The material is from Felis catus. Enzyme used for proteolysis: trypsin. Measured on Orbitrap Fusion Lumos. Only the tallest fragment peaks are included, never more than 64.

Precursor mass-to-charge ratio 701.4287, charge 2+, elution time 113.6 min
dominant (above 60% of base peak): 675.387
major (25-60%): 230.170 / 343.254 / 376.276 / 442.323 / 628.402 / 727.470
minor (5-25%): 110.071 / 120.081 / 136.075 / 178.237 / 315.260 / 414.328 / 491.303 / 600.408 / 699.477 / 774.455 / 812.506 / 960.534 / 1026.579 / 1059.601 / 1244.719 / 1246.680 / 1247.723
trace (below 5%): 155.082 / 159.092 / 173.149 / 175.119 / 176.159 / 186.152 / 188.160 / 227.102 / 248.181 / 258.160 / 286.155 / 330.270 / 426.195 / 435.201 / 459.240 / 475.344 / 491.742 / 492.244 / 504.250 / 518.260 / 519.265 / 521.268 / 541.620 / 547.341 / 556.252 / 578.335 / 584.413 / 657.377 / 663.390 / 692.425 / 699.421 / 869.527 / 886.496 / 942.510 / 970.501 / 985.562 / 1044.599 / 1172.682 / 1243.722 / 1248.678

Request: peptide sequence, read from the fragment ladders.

The precursor is at m/z 701.4287, its charge is 2+, and its neutral mass is 1400.843 Da.

From the C-terminus, the y series, with water plus one proton (19.018) as its origin:
y1 376.276: +357.258 = K(+229.16)
y2 491.303: +115.027 = D
y3 578.335: +87.032 = S
y4 675.387: +97.052 = P
y5 774.455: +99.068 = V
y6 960.534: +186.079 = W
y7 1059.601: +99.067 = V
From the last y ion to the whole peptide (MH+): 342.25 = L/I with the terminal +229.16

The b-ion series, read from the N-terminus, with a start of 1.007 (one proton):
b1 343.254: +342.247 = L/I with the terminal +229.16
b2 442.323: +99.069 = V
b3 628.402: +186.079 = W
b4 727.470: +99.068 = V
b 1026.579: +299.109 = an unresolved gap
MH+ less water exceeds the last b ion by 357.26, corresponding to K(+229.16)

The matched peptide reads [TMT6plex]-LVWVPSDK[TMT6plex] and has a calculated mass of 1400.843 Da. Note that the steps do not separate L from I.

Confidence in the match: very strong, 99%
Peak labels:
y4 675.387
intact tag 230.170
b3 628.402
b2 442.323
y1 376.276
b1 343.254
b4 727.470
y5 774.455
y6 960.534
y7 1059.601
a1 315.260
a3 600.408
b7 1026.579
a2 414.328
a4 699.477
y2 491.303
y3 578.335
internal VW 286.155
y4-H2O 657.377
immonium W 159.092
internal VW-CO 258.160
p-H2O++ 692.425